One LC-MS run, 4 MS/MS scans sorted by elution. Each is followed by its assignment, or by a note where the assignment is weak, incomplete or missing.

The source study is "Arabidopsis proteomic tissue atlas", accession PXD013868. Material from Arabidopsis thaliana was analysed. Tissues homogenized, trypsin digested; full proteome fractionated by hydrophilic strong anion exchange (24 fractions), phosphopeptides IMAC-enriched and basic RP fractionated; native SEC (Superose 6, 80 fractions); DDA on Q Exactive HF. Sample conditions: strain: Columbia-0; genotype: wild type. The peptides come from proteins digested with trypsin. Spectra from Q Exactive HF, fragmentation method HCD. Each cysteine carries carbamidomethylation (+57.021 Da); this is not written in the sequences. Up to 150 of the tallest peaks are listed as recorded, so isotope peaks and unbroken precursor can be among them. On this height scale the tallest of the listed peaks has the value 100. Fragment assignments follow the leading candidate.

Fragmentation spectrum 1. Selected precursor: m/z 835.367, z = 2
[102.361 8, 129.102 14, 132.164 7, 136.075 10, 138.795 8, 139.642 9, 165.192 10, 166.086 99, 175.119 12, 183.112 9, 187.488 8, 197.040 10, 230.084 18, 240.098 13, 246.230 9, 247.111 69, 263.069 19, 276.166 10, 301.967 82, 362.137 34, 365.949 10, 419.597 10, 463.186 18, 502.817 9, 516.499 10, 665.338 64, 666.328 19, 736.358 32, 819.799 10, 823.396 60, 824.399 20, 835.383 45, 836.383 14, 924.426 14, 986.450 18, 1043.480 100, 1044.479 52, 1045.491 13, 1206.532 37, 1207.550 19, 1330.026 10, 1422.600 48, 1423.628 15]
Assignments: 175.119 = y(1) +R; 276.166 = y(2) +T; 665.338 = y(5) +PEY; 736.358 = y(6) +A; 823.396 = y(7) +S; 986.450 = y(8) +Y; 1043.480 = y(9) +G; 1206.532 = y(10) +Y; 1422.600 = y(12) +DT; 247.111 = b(2) +VM[+15.9949]; 362.137 = b(3) +D; 463.186 = b(4) +T; 183.112 = b(2)-CH4SO; 263.069 = internal M[+15.9949]D; 136.075 = immonium Y; 824.399 = y(7) isotope; 1044.479 = y(9) isotope; 1045.491 = y(9) 2nd isotope
Ranked matches:
1. VM[+15.9949]DTYGYSAPEYTR at M+1	high, 99%
Chemical formula: C73H105N17O26S

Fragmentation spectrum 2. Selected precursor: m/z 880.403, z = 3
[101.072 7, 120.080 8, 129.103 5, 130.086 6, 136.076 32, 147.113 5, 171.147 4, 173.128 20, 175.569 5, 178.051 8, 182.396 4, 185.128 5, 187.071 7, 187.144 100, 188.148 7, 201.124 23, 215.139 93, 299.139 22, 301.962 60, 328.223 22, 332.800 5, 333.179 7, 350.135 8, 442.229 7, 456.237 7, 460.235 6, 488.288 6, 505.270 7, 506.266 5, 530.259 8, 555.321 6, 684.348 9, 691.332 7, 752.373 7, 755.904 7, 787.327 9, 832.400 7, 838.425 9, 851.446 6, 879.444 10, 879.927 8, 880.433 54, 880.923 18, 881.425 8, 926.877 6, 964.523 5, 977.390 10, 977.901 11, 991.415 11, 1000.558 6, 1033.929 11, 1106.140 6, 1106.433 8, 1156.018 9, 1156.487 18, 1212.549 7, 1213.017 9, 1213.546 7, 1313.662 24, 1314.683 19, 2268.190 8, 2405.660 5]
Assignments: 147.113 = y(1) +K; 333.179 = y(3) +AD; 787.327 = y(7); 991.415 = y(9) +GF; 1106.433 = y(10) +D; 926.877 = y(16)++; 977.390 = y(17)++ +T; 1033.929 = y(18)++ +I; 1156.487 = y(21)++ +SSA; 1213.017 = y(22)++ +I; 215.139 = b(2) +TL; 328.223 = b(3) +I; 129.103 = y(1)-H2O; 130.086 = y(1)-NH3; 555.321 = b(6)-H2O; 187.144 = a(2); 173.128 = internal IS-CO; 185.128 = internal AI; 187.071 = internal DA; 201.124 = internal IS; 101.072 = immonium Q; 120.080 = immonium F; 188.148 = a(2) isotope
Ranked matches:
1. TLISSAITN[+0.9840]QETCLDGFSHDDADK	medium, 65%
2. TLISSAITNQ[+0.9840]ETCLDGFSHDDADK	very low, 15%
3. anything else	very low, 20%
Localization is not certain.

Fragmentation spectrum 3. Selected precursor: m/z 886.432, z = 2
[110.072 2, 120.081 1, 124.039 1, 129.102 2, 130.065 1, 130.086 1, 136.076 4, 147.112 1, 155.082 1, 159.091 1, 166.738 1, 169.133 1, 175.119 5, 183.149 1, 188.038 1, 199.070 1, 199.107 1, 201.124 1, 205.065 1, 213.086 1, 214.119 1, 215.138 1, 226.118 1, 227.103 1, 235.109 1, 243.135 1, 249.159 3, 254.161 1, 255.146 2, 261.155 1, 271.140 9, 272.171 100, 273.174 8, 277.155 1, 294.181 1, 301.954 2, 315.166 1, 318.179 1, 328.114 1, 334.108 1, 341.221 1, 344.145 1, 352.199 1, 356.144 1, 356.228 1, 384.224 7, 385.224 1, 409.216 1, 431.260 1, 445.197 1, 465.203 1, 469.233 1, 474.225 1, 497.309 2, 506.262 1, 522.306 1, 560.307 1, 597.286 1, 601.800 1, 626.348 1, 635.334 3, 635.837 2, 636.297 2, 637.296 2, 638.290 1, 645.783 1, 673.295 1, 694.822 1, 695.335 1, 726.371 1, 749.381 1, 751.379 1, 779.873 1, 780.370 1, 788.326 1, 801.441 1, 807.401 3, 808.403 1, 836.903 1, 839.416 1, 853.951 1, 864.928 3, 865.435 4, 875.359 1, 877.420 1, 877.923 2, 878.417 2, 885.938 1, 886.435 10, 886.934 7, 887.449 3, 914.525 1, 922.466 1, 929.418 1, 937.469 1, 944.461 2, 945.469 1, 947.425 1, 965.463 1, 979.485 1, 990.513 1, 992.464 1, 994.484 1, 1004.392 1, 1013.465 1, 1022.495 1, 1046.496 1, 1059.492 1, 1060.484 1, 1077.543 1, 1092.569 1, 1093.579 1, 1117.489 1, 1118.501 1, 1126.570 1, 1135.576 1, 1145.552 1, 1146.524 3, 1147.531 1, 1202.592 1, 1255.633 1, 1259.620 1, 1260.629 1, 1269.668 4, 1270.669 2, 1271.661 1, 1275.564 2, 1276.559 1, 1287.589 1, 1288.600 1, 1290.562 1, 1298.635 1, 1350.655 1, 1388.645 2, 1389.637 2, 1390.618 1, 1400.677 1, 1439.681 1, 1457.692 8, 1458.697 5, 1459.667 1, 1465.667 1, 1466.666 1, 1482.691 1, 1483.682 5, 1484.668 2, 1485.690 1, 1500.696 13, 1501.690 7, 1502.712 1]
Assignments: 175.119 = y(1) +R; 272.171 = y(2) +P; 637.296 = y(5) +YSD; 807.401 = y(7) +GL; 944.461 = y(8) +H; 1059.492 = y(9) +D; 1146.524 = y(10) +S; 1275.564 = y(11) +E; 638.290 = y(11)++; 1388.645 = y(12) +L; 694.822 = y(12)++; 779.873 = y(14)++ +GL; 214.119 = b(2) +[+43.0058]-GL; 271.140 = b(3) +G; 384.224 = b(4) +L; 497.309 = b(5) +L; 626.348 = b(6) +E; 965.463 = b(9) +SDH; 1022.495 = b(10) +G; 1135.576 = b(11) +L; 1298.635 = b(12) +Y; 1500.696 = b(14) +SD; 254.161 = y(2)-H2O; 255.146 = y(2)-NH3; 1482.691 = b(14)-H2O; 356.228 = a(4); 937.469 = a(9); 877.420 = precursor-H2O++; 877.923 = precursor-NH3++; 886.435 = precursor++; 213.086 = internal DP; 215.138 = internal LE-CO; 243.135 = internal LE; 249.159 = internal LY-CO; 277.155 = internal LY; 445.197 = internal LESD; 110.072 = immonium H; 136.076 = immonium Y; 273.174 = y(2) isotope; 385.224 = b(4) isotope; 780.370 = y(14)++ isotope; 808.403 = y(7) isotope; 878.417 = precursor-NH3++ isotope; 886.934 = precursor++ isotope; 945.469 = y(8) isotope; 1147.531 = y(10) isotope; 1276.559 = y(11) isotope; 1389.637 = y(12) isotope; 1501.690 = b(14) isotope
Ranked matches:
1. [+43.0058]-GLGLLESDHGLYSDPR	fairly high, 85%
2. anything else	very low, 15%
Chemical formula: C76H118N22O27

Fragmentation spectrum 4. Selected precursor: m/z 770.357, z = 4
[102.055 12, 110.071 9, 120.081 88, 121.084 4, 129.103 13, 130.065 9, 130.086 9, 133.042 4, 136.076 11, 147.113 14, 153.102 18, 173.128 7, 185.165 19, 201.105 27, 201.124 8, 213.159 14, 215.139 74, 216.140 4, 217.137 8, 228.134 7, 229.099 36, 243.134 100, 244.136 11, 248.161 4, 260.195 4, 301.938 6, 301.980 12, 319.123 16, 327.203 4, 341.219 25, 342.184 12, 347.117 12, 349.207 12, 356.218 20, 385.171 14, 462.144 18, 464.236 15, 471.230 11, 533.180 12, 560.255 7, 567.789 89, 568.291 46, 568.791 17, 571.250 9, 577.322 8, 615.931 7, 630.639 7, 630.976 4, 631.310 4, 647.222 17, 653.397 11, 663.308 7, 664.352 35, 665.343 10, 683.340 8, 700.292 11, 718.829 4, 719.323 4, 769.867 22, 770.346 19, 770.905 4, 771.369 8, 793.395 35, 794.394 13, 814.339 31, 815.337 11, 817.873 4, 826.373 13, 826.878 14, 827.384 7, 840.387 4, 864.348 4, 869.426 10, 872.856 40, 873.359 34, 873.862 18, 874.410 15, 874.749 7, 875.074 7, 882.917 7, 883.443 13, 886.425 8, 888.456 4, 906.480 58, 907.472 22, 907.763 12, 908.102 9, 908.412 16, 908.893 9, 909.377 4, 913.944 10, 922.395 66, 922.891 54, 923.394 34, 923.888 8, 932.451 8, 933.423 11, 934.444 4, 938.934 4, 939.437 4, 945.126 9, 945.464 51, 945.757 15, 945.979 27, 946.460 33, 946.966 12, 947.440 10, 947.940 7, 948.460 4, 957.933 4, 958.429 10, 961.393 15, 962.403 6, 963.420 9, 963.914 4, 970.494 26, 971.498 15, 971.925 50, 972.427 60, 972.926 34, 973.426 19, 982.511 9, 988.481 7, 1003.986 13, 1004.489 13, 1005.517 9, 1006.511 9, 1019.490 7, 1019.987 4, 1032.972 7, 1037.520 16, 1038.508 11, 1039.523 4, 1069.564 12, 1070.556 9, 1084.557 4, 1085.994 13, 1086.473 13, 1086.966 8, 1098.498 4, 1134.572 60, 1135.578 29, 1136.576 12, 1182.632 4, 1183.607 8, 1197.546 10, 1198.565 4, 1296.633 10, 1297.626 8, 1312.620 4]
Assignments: 147.113 = y(1) +K; 248.161 = y(2) +T; 349.207 = y(3) +T; 464.236 = y(4) +D; 577.322 = y(5) +I; 664.352 = y(6) +S; 793.395 = y(7) +E; 906.480 = y(8) +L; 1037.520 = y(9) +M; 1134.572 = y(10) +P; 567.789 = y(10)++; 347.117 = b(2) +CW; 462.144 = b(3) +D; 533.180 = b(4) +A; 647.222 = b(5) +N; 872.856 = b(14)++; 922.395 = b(15)++ +V; 971.925 = b(16)++ +V; 129.103 = y(1)-H2O; 130.086 = y(1)-NH3; 864.348 = b(14)-NH3++; 963.420 = b(16)-NH3++; 133.042 = a(1); 319.123 = a(2); 342.184 = internal PML; 471.230 = internal PMLE; 102.055 = immonium E; 568.291 = y(10)++ isotope; 568.791 = y(10)++ 2nd isotope; 794.394 = y(7) isotope; 873.359 = b(14)++ isotope; 873.862 = b(14)++ 2nd isotope; 922.891 = b(15)++ isotope; 923.394 = b(15)++ 2nd isotope; 923.888 = b(15)++ 3rd isotope; 963.914 = b(16)-NH3++ isotope; 972.427 = b(16)++ isotope; 972.926 = b(16)++ 2nd isotope; 973.426 = b(16)++ 3rd isotope; 1135.578 = y(10) isotope; 1136.576 = y(10) 2nd isotope
Ranked matches:
1. CWDANPDKRPEMDEVVPMLESIDTTK at M+2	high, 99%
Chemical formula: C130H206N34O46S3